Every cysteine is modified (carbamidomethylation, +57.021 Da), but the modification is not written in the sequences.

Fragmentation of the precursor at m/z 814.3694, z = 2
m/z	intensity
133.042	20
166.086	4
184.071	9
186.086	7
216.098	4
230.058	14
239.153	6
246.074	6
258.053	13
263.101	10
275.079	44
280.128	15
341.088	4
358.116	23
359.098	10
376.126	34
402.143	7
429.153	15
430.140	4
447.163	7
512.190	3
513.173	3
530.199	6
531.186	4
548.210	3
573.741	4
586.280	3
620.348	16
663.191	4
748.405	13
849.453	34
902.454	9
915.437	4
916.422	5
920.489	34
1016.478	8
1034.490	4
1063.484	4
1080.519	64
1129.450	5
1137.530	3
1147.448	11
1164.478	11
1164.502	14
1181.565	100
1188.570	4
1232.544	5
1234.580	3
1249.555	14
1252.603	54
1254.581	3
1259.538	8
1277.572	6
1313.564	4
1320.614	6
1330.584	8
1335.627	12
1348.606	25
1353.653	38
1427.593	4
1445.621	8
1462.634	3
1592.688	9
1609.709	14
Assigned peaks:
| m/z | ion |
|---|---|
| 166.09 | y1 +F |
| 280.13 | y2 +N |
| 620.35 | y5 +RLA |
| 748.41 | y6 +Q |
| 849.45 | y7 +T |
| 920.49 | y8 +A |
| 1080.52 | y9 +C |
| 1181.57 | y10 +T |
| 1252.60 | y11 +A |
| 1353.65 | y12 +T |
| 275.08 | b2 +CN |
| 376.13 | b3 +T |
| 447.16 | b4 +A |
| 548.21 | b5 +T |
| 1164.48 | b10 |
| 1277.57 | b11 +L |
| 1348.61 | b12 +A |
| 1462.63 | b13 +N |
| 263.10 | y2-NH3 |
| 1063.48 | y9-NH3 |
| 258.05 | b2-NH3 |
| 358.12 | b3-H2O |
| 359.10 | b3-NH3 |
| 429.15 | b4-H2O |
| 430.14 | b4-NH3 |
| 530.20 | b5-H2O |
| 531.19 | b5-NH3 |
| 1147.45 | b10-NH3 |
| 573.74 | b10-H2O(2+) |
| 1330.58 | b12-H2O |
| 1445.62 | b13-NH3 |
| 133.04 | a1 |
| 1320.61 | a12 |
| 186.09 | internal AN |
| 216.10 | internal NT |
Sequence: CNTATCATQRLANF
Assignment confidence: confident
Other contenders: none
Mods: only the fixed ones; Elemental formula: C65H106N22O23S2; Calculated mass: 1626.7243 Da; Mass error: -0.0 ppm; Matched intensity: 78%; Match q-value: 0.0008; Observed mass: 1626.724 Da; Residues whose order the peaks leave open: C1-N2

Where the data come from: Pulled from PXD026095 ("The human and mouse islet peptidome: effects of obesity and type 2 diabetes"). Species listed for the study: Homo sapiens and Mus musculus. The spectra come from peptides that were not subjected to protease digestion. Data were collected on Q Exactive.